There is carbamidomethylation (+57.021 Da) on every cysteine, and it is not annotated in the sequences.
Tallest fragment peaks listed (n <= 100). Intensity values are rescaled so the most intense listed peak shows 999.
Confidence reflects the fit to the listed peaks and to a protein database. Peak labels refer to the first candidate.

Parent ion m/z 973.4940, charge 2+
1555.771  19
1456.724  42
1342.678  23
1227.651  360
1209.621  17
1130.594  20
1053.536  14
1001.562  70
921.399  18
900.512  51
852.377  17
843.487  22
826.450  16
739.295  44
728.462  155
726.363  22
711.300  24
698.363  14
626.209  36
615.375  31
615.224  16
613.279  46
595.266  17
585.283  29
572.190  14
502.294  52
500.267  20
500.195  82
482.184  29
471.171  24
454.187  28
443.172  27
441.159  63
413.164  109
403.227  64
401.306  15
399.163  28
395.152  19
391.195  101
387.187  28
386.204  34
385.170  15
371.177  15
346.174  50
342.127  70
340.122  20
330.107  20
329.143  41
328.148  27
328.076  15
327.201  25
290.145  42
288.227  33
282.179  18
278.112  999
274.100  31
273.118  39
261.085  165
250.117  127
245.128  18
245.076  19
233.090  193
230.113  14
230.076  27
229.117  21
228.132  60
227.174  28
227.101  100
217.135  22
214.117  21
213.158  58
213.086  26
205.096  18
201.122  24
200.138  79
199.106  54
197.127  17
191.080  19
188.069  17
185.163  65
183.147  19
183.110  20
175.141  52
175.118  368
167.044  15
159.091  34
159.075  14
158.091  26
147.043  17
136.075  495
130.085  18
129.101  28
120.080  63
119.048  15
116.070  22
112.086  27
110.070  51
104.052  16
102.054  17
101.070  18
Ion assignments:
y1 175.118
y2 290.145
y3 403.227
y4 502.294
y5 615.375
y6 728.462
y7 843.487
y8 900.512
y9 1001.562
y10 1130.594
y11 1227.651
y12 1342.678
y13 1456.724
y14 1555.771
b2 278.112
b3 391.195
y1-NH3 158.091
y2-NH3 273.118
y3-NH3 386.204
y7-NH3 826.450
y11-H2O 1209.621
b2-NH3 261.085
a2 250.117
internal TG 159.075
internal IV-CO 185.163
internal PE-CO 199.106
internal NI-CO 200.138
internal DL-CO 201.122
internal DP 213.086
internal IV 213.158
internal VN 214.117
internal PE 227.101
internal LI 227.174
internal NI 228.132
internal DL 229.117
internal ND 230.076
internal TGD 274.100
internal NIV 327.201
internal PET 328.148
internal VND 329.143
internal DPE 342.127
internal PETG 385.170
internal TGDL 387.187
internal DPET 443.172
internal PETGD 500.195
internal PETGDL 613.279
immonium E 102.054
immonium R-NH3 112.086
immonium Y 136.075
Possible identities: {"YNIVNDPETGDLIVLDR": 0.99}
Elemental formula: C85H136N22O30
Share of listed intensity explained: 74%
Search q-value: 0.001

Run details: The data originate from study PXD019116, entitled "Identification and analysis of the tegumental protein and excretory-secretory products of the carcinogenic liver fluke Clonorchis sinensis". Species listed for the study: Rattus norvegicus and Clonorchis sinensis. Sample conditions: time: adult stage. Enzymatic digestion was performed using trypsin. MS instrument: LTQ Orbitrap Elite.